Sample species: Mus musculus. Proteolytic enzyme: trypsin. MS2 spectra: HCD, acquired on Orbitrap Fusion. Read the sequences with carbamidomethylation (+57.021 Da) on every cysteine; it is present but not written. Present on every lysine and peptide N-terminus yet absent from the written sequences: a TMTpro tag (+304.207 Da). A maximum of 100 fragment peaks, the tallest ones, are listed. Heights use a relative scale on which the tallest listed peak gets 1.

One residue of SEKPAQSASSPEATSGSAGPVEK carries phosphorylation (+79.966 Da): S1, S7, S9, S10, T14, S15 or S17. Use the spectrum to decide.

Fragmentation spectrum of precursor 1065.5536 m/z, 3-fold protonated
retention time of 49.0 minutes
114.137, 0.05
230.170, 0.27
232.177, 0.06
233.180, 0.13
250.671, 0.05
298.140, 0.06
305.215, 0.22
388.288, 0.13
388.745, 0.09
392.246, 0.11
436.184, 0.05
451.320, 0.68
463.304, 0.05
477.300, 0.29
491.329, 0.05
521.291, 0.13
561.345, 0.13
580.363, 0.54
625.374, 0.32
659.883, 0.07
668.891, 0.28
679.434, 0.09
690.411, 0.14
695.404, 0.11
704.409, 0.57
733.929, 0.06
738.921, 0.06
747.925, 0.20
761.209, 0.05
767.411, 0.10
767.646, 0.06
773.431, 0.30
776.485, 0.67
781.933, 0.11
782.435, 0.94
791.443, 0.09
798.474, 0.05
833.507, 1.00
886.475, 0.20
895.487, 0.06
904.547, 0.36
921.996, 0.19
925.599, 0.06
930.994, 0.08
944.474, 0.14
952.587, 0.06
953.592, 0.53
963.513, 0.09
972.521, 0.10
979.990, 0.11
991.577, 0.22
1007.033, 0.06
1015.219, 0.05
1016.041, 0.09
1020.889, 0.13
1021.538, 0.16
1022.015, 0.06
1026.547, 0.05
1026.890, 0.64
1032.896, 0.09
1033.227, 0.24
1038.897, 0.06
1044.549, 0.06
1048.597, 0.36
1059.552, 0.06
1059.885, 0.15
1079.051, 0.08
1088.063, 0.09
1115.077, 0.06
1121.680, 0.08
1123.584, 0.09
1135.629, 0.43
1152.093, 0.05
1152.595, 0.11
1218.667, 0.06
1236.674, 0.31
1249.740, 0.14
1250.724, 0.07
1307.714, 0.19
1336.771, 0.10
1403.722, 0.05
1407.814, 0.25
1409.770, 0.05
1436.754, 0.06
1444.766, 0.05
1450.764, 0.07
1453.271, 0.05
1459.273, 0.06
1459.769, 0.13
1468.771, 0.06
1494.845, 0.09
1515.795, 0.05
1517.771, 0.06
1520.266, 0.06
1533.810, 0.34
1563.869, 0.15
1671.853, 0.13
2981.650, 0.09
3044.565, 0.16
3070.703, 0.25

The position is S10, as in SEKPAQSASS[Phospho]PEATSGSAGPVEK. The observation of b9++ at 747.925 and b9 at 1494.845 is consistent with S10 and inconsistent with S9. Fits S10, not S7: b7++ at 668.891, b8++ at 704.409 and b8 at 1407.814. The site that agrees with y10 at 1236.674, y11 at 1307.714 and y13 at 1533.810 is S10 and not T14.

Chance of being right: 0.98
Annotated peaks:
ion	m/z
y5	833.507
b10-H3PO4++	782.435
y1	451.320
y4	776.485
b8++	704.409
y2	580.363
b3	953.592
y9	1135.629
y6	904.547
y8	1048.597
y13	1533.810
b6++	625.374
y10	1236.674
b3++	477.300
b7++	668.891
b8	1407.814
precursor-H3PO4+++ isotope	1033.227
tag ion	305.215
y7	991.577
b9++	747.925
y11	1307.714
precursor-NH3+++	1059.885
b10-H3PO4	1563.869
b6	1249.740
b12++	944.474
b2	521.291
b5++	561.345
b13++	979.990
b1	392.246
b8-H2O++	695.404
y13++	767.411
b7	1336.771
precursor-H3PO4+++	1032.896
y4++	388.745
y3	679.434
b9	1494.845
b5	1121.680
b13-H3PO4++	930.994
b7-H2O++	659.883
internal PEA	298.140
b9-H2O++	738.921
precursor-H2O+++	1059.552
a3	925.599
y10-H2O	1218.667
b12-H3PO4++	895.487
y12	1436.754
y13-H2O	1515.795